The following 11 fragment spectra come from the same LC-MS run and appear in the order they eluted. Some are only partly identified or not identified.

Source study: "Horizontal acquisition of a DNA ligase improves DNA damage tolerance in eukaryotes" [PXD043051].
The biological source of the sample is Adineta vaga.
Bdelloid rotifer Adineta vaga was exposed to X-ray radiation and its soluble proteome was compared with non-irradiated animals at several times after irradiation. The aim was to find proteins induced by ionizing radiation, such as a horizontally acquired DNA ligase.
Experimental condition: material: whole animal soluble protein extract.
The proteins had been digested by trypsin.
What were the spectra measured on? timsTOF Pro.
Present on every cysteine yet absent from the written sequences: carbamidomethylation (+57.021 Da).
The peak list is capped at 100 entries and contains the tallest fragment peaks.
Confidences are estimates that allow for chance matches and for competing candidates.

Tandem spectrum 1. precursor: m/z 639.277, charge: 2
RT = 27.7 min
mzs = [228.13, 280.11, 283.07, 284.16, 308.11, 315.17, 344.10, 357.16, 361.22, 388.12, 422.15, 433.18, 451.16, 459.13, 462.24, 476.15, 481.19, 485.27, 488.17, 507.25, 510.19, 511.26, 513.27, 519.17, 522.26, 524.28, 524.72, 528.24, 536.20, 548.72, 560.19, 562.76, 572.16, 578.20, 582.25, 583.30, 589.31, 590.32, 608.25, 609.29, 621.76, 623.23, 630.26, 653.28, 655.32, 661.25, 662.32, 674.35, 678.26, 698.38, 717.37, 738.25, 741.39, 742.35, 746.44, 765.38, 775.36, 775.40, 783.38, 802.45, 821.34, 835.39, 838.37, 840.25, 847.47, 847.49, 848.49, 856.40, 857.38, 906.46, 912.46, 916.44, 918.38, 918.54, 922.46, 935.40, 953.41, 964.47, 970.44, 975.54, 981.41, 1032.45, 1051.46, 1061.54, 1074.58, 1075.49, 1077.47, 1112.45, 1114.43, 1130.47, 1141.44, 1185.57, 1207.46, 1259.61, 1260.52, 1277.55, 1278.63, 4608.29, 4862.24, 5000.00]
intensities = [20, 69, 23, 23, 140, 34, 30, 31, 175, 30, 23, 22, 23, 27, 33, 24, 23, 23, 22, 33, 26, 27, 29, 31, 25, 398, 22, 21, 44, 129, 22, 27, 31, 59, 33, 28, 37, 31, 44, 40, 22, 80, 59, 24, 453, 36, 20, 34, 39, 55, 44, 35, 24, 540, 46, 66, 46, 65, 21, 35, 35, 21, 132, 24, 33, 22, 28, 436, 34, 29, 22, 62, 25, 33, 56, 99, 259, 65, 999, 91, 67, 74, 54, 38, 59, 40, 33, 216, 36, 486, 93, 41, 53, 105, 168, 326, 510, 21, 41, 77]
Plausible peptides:
* FCNNSMYSVR [99%]
Calculated mass: 1276.5329 Da
Matched intensity: 54%
Measured neutral mass: 1276.539 Da
Peak annotations: 361.22 y3 +SVR, 524.28 y4 +Y, 655.32 y5 +M, 742.35 y6 +S, 856.40 y7 +N, 970.44 y8 +N, 1130.47 y9 +C, 308.11 b2 +FC, 422.15 b3 +N, 536.20 b4 +N, 623.23 b5 +S, 507.25 y4-NH3, 953.41 y8-NH3, 1112.45 y9-H2O, 519.17 b4-NH3, 280.11 a2, 1277.55 precursor, 476.15 CNNS internal

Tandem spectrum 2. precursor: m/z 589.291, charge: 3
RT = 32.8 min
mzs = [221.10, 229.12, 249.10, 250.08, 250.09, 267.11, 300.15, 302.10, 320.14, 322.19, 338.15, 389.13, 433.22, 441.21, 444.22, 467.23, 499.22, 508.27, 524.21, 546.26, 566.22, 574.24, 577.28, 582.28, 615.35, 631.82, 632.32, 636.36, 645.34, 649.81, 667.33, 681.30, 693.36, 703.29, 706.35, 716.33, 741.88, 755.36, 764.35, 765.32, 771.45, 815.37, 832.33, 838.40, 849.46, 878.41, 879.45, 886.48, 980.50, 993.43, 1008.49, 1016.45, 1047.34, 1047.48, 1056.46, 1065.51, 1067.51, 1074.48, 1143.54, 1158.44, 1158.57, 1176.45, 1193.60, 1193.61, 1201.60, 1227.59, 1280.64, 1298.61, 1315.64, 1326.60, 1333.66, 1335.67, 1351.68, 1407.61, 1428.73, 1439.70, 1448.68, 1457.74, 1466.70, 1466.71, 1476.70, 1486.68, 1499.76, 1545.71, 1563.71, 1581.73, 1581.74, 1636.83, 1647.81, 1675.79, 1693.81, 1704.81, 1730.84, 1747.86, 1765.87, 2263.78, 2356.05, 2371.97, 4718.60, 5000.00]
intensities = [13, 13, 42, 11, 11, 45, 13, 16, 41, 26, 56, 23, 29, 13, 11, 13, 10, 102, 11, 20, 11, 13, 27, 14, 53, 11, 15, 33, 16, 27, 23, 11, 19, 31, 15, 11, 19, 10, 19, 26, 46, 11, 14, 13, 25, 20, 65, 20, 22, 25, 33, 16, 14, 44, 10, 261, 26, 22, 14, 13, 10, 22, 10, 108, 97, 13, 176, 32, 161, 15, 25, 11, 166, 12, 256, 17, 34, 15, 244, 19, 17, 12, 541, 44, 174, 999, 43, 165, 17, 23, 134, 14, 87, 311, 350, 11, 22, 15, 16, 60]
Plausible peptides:
* AIDDASKGEENKWFR [99%]
Calculated mass: 1764.8431 Da
Matched intensity: 42%
Measured neutral mass: 1764.851 Da
Peak annotations: 322.19 y2 +FR, 508.27 y3 +W, 636.36 y4 +K, 879.45 y6 +EN, 1008.49 y7 +E, 1065.51 y8 +G, 1193.61 y9 +K, 1280.64 y10 +S, 1351.68 y11 +A, 1466.70 y12 +D, 1581.73 y13 +D, 300.15 b3 +AID, 1016.45 b10, 631.82 y10-H2O(2+), 1333.66 y11-H2O, 667.33 y11-H2O(2+), 1448.68 y12-H2O, 1563.71 y13-H2O, 229.12 ID internal, 302.10 DDA internal, 389.13 DDAS internal, 632.32 y10-H2O(2+) iso1

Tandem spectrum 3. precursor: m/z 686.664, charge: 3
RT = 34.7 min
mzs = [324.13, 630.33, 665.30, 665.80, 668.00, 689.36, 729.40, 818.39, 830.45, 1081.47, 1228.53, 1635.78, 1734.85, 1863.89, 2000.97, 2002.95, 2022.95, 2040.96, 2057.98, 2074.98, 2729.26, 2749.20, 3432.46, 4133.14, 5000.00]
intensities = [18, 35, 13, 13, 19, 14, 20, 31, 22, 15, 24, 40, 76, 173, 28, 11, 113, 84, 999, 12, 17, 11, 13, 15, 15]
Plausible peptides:
* GHEVNRPCMFTVNVNGAR [90%]
Calculated mass: 2056.9683 Da
Matched intensity: 82%
Measured neutral mass: 2056.970 Da
Peak annotations: 630.33 y6, 729.40 y7 +V, 830.45 y8 +T, 1635.78 y14, 818.39 y14(2+), 1734.85 y15 +V, 1863.89 y16 +E, 2000.97 y17 +H, 324.13 b3 +GHE, 1081.47 b9, 1228.53 b10 +F, 665.30 b11(2+) +T, 2057.98 precursor, 665.80 b11(2+) iso1

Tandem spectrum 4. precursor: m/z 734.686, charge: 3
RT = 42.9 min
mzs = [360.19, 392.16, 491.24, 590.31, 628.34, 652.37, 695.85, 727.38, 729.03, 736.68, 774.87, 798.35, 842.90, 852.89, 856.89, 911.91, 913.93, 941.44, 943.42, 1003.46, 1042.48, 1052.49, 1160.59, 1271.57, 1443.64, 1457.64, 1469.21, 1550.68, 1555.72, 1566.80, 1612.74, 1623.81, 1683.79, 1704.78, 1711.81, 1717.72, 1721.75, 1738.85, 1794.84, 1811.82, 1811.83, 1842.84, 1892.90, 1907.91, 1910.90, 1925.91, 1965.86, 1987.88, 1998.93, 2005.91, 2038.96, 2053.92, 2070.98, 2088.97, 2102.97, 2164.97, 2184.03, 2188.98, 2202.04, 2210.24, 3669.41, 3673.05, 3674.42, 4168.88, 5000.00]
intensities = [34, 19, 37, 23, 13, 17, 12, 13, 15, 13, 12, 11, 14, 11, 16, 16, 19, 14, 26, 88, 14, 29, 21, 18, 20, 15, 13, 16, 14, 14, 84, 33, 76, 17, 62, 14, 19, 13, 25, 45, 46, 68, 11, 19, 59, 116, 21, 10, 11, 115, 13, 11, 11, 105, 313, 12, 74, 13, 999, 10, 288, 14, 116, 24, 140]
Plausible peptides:
* VPYMVGIGNHEYDHLTGGDK [99%]
Calculated mass: 2201.0212 Da
Matched intensity: 53%
Measured neutral mass: 2201.036 Da
Peak annotations: 727.38 y7, 1271.57 y11, 1555.72 y14 +IGN, 1711.81 y16 +VG, 1842.84 y17 +M, 2005.91 y18 +Y, 1003.46 y18(2+), 2102.97 y19 +P, 360.19 b3 +VPY, 590.31 b5 +MV, 1612.74 b14, 913.93 b16(2+) +LT, 1987.88 y18-H2O, 1457.64 b13-H2O, 798.35 b14-NH3(2+), 2202.04 precursor, 392.16 PYM internal

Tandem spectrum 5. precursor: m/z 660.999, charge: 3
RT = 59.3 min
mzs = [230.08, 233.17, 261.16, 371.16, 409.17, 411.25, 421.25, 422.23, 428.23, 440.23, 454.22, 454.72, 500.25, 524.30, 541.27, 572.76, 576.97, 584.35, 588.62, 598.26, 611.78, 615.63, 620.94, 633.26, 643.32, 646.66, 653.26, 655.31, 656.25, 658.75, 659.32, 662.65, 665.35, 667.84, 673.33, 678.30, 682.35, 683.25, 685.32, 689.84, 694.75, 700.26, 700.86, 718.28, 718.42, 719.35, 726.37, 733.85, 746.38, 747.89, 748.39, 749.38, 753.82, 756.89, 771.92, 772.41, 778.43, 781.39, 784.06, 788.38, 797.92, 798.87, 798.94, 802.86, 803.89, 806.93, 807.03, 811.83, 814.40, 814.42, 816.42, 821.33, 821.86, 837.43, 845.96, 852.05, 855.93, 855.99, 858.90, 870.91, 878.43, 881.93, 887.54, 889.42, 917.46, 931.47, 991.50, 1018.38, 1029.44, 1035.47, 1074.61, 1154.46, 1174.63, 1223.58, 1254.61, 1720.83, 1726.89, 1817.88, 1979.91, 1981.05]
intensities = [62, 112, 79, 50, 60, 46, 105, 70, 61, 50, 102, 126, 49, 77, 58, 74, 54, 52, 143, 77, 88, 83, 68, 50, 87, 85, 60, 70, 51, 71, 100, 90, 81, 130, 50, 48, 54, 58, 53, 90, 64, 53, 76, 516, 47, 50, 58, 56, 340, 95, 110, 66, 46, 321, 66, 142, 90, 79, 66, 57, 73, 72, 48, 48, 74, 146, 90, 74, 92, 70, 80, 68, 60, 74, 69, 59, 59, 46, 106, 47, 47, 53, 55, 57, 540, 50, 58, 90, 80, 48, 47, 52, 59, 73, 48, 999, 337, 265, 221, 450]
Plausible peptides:
* FLNDLRPFAPNEQEYK [90%]
Calculated mass: 1979.9741 Da
Matched intensity: 24%
Measured neutral mass: 1979.975 Da
Peak annotations: 454.22 y7(2+), 611.78 y10(2+) +PFA, 689.84 y11(2+) +R, 746.38 y12(2+) +L, 803.89 y13(2+) +D, 1720.83 y14 +N, 917.46 y15(2+) +L, 261.16 b2 +FL, 678.30 y5-H2O, 233.17 a2

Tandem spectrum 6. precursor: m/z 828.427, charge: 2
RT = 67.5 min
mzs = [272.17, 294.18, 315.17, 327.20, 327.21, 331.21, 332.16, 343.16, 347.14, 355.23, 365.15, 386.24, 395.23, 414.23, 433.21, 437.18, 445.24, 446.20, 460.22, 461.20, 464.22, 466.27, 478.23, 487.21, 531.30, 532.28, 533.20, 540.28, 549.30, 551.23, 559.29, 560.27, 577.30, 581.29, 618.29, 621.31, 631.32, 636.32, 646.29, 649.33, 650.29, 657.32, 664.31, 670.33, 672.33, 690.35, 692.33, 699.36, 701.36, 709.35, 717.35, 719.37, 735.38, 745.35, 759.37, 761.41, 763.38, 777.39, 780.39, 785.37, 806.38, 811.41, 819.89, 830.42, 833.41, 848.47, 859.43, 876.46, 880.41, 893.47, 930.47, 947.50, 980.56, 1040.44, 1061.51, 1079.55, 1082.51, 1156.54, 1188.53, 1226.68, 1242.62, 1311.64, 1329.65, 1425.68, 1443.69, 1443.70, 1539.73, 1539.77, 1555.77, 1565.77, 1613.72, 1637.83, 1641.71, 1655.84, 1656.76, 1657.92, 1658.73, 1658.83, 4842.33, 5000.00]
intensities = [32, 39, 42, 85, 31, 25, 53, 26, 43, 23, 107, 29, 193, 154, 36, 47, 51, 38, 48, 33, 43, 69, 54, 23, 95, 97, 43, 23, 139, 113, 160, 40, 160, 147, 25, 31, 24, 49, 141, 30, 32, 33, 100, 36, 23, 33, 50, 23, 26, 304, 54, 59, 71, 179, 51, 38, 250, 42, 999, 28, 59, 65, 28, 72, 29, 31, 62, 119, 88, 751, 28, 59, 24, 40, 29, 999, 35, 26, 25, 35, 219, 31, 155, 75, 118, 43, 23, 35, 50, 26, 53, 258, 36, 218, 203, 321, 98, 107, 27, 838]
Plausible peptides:
* VLNSYWIAQDATFK [99%]
Calculated mass: 1654.8355 Da
Matched intensity: 58%
Measured neutral mass: 1654.839 Da
Peak annotations: 294.18 y2 +FK, 395.23 y3 +T, 466.27 y4 +A, 581.29 y5 +D, 709.35 y6 +Q, 780.39 y7 +A, 893.47 y8 +I, 1079.55 y9 +W, 540.28 y9(2+), 1242.62 y10 +Y, 1329.65 y11 +S, 1443.69 y12 +N, 327.20 b3 +VLN, 414.23 b4 +S, 577.30 b5 +Y, 763.38 b6 +W, 876.46 b7 +I, 947.50 b8 +A, 1311.64 y11-H2O, 1425.68 y12-H2O, 559.29 b5-H2O, 560.27 b5-NH3, 859.43 b7-NH3, 930.47 b8-NH3, 386.24 a4, 549.30 a5, 735.38 a6, 848.47 a7, 1655.84 precursor, 315.17 LNS internal, 347.14 NSY-H2O internal, 365.15 NSY internal, 437.18 SYW internal, 478.23 LNSY internal, 551.23 NSYW internal

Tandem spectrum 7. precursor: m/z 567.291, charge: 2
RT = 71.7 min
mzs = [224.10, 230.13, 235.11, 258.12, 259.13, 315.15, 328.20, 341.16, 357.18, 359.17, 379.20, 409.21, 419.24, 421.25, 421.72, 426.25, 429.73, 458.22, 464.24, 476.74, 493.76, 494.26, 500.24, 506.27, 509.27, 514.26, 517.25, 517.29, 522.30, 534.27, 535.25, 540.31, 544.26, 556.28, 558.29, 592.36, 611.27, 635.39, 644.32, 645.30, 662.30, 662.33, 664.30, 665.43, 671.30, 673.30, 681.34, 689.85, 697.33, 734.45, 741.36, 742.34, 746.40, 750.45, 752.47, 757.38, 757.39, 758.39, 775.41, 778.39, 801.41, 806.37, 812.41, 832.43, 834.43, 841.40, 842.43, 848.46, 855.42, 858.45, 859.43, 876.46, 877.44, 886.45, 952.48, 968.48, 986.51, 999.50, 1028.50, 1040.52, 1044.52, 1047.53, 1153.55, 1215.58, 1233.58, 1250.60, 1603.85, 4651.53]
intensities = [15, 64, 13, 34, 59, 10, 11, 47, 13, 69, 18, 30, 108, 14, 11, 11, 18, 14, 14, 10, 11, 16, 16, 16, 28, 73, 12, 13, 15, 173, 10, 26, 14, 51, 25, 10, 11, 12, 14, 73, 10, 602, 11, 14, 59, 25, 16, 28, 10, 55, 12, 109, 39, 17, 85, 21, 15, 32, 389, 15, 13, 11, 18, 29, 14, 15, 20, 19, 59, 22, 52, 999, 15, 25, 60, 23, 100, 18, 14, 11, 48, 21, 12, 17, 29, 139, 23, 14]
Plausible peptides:
* AWTIQDMLR [99%]
Calculated mass: 1132.5699 Da
Matched intensity: 62%
Measured neutral mass: 1132.567 Da
Peak annotations: 419.24 y3 +MLR, 534.27 y4 +D, 662.33 y5 +Q, 775.41 y6 +I, 876.46 y7 +T, 258.12 b2 +AW, 359.17 b3 +T, 517.25 y4-NH3, 259.13 y4-NH3(2+), 644.32 y5-H2O, 645.30 y5-NH3, 758.39 y6-NH3, 858.45 y7-H2O, 859.43 y7-NH3, 429.73 y7-H2O(2+), 1044.52 y8-H2O, 341.16 b3-H2O, 697.33 b6-H2O, 230.13 a2, 558.29 precursor-H2O(2+), 357.18 IQD internal, 458.22 TIQD internal

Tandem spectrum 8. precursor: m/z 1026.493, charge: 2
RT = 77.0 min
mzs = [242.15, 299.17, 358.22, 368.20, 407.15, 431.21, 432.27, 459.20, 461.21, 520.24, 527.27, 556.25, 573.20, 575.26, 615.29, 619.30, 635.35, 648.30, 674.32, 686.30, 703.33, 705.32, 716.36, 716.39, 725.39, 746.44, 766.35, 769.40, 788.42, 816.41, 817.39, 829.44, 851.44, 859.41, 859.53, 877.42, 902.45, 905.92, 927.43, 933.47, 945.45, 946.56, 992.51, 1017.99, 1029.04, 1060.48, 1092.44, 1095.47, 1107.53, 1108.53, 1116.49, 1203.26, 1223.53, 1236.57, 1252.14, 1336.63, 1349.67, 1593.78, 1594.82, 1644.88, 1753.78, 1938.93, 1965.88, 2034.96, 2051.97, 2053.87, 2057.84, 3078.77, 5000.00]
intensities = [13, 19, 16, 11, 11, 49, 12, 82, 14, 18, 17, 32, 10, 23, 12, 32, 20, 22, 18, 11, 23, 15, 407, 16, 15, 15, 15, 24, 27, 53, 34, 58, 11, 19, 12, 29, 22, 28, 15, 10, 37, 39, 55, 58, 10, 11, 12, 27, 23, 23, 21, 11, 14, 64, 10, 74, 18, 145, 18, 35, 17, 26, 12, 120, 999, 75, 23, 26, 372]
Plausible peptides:
* LQGCPFIEDYIPSDEIR [99%]
Calculated mass: 2050.9670 Da
Matched intensity: 66%
Measured neutral mass: 2050.971 Da
Peak annotations: 619.30 y5, 716.36 y6 +P, 829.44 y7 +I, 992.51 y8 +Y, 1107.53 y9 +D, 1236.57 y10 +E, 1349.67 y11 +I, 1593.78 y13 +PF, 1753.78 y14 +C, 877.42 y14(2+), 905.92 y15(2+) +G, 242.15 b2 +LQ, 299.17 b3 +G, 459.20 b4 +C, 556.25 b5 +P, 703.33 b6 +F, 816.41 b7 +I, 945.45 b8 +E, 1060.48 b9 +D, 1223.53 b10 +Y, 1336.63 b11 +I, 686.30 b6-NH3, 927.43 b8-H2O, 431.21 a4, 788.42 a7, 1017.99 precursor-NH3(2+), 2051.97 precursor, 1108.53 y9 iso1

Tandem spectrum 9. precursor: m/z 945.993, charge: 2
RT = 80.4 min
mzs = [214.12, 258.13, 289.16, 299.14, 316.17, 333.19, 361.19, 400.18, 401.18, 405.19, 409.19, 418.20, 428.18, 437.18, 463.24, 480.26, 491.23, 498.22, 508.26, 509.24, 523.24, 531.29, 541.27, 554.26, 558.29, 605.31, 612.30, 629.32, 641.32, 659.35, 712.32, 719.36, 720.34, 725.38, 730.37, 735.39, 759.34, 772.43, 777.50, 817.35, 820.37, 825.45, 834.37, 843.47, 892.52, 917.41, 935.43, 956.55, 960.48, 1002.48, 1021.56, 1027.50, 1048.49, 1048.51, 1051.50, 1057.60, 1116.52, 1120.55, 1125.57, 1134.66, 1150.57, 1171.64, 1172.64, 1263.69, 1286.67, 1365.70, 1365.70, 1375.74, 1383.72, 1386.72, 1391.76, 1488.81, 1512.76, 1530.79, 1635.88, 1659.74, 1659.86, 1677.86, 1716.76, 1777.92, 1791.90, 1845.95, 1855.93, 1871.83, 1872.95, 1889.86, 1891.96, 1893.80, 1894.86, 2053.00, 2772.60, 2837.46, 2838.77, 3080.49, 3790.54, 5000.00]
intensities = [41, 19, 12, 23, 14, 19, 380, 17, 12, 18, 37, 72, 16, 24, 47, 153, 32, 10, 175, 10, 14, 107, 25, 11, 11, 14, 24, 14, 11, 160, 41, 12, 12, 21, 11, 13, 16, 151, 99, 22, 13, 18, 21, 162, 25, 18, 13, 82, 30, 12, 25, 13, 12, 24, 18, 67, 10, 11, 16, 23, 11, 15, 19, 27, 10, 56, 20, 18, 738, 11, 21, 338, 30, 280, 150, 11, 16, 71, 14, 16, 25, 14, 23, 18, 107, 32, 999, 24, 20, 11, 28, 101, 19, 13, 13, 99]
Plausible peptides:
* VNFFPDNTLALQIENR [99%]
Calculated mass: 1889.9636 Da
Matched intensity: 51%
Measured neutral mass: 1889.971 Da
Peak annotations: 289.16 y2 +NR, 418.20 y3 +E, 531.29 y4 +I, 659.35 y5 +Q, 772.43 y6 +L, 843.47 y7 +A, 956.55 y8 +L, 1057.60 y9 +T, 1171.64 y10 +N, 1286.67 y11 +D, 1383.72 y12 +P, 1530.79 y13 +F, 1677.86 y14 +F, 1791.90 y15 +N, 214.12 b2 +VN, 361.19 b3 +F, 508.26 b4 +F, 605.31 b5 +P, 720.34 b6 +D, 834.37 b7 +N, 935.43 b8 +T, 1048.51 b9 +L, 401.18 y3-NH3, 1365.70 y12-H2O, 1659.86 y14-H2O, 491.23 b4-NH3, 817.35 b7-NH3, 917.41 b8-H2O, 333.19 a3, 480.26 a4, 409.19 NFF internal, 428.18 PDNT internal, 541.27 PDNTL internal, 612.30 PDNTLA internal, 1172.64 y10 iso1

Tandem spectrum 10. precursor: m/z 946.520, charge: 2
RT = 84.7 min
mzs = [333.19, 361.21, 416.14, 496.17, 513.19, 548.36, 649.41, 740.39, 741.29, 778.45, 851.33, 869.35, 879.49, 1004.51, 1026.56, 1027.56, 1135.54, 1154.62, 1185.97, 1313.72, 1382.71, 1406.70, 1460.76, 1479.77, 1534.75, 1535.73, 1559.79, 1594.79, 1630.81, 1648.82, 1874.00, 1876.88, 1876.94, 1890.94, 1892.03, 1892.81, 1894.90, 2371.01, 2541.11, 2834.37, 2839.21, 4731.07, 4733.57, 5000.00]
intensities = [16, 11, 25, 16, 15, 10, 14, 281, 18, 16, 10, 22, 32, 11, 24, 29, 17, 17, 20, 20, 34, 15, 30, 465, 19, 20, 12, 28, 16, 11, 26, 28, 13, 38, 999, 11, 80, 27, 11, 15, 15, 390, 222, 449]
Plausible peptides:
* RIQNIIESLTYEVWK [60%]
* PIGGRPVTSDNPVRLTGR [5%]
* other [35%]
Different peptides fit this precursor.
Measured neutral mass: 1891.025 Da
Peak annotations (best match): 333.19 y2 +WK, 1460.76 b12, 1313.72 b11-H2O, 1892.03 precursor

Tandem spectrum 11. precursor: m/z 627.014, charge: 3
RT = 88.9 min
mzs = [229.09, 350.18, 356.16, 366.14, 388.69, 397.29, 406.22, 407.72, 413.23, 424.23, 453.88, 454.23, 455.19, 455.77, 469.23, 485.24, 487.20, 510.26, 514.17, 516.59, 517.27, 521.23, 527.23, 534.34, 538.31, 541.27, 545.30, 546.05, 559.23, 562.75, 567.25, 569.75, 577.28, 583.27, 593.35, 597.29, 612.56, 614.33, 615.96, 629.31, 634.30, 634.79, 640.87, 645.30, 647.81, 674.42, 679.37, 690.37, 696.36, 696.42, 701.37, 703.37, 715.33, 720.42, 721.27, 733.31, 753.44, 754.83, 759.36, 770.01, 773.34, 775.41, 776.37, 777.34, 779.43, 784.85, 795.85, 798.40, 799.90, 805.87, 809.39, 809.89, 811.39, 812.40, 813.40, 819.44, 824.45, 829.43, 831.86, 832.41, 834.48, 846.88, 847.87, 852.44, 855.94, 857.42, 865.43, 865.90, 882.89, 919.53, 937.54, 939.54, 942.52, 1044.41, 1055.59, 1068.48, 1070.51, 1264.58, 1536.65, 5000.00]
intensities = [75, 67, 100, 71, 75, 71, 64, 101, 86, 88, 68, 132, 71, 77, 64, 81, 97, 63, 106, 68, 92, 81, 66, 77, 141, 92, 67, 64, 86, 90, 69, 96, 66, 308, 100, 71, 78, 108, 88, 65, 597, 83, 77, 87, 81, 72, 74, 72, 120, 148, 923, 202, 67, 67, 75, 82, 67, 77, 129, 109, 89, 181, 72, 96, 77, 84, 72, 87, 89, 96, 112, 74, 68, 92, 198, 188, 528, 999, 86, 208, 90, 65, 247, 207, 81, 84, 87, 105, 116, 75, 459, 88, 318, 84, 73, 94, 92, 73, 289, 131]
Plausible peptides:
* LKPVGAEELIQYFIMK [90%]
Calculated mass: 1878.0325 Da
Matched intensity: 33%
Measured neutral mass: 1878.020 Da
Peak annotations: 538.31 y4, 701.37 y5 +Y, 829.43 y6 +Q, 942.52 y7 +I, 1055.59 y8 +L, 819.44 y14(2+), 824.45 b8, 937.54 b9 +L, 812.40 y6-NH3, 919.53 b9-H2O, 424.23 YFI internal, 454.23 PVGAE internal, 583.27 PVGAEE internal